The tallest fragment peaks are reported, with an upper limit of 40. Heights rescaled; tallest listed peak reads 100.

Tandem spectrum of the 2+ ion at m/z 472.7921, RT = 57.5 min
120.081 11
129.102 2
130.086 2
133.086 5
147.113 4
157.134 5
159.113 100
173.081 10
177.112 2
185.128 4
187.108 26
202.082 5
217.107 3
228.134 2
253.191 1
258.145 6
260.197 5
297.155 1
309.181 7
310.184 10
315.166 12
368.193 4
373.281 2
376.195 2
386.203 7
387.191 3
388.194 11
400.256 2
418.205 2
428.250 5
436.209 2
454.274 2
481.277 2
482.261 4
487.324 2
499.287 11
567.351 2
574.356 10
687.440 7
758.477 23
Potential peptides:
  SVALSNLIK: 99%
Modified residues: none | Formula: C42H77N11O13 | Share of listed intensity explained: 71% | Bonds covered: 7 of 8 | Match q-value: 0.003 | Precursor neutral mass: 943.570 Da | Order not shown by the fragments: S1-V2
Interpreted peaks: y1-H2O at 129.102, y1-NH3 at 130.086, y1 at 147.113, internal-AL-CO at 157.134, a2 at 159.113, internal-AL at 185.128, b2 at 187.108, internal-SN at 202.082, internal-NL at 228.134, b3 at 258.145, y2 at 260.197, internal-LSN-H2O at 297.155, internal-LSN at 315.166, y3 at 373.281, internal-ALSN at 386.203, internal-LSNL at 428.250, y4 at 487.324, y5 at 574.356, y6 at 687.440, y7 at 758.477

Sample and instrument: The protease here was trypsin.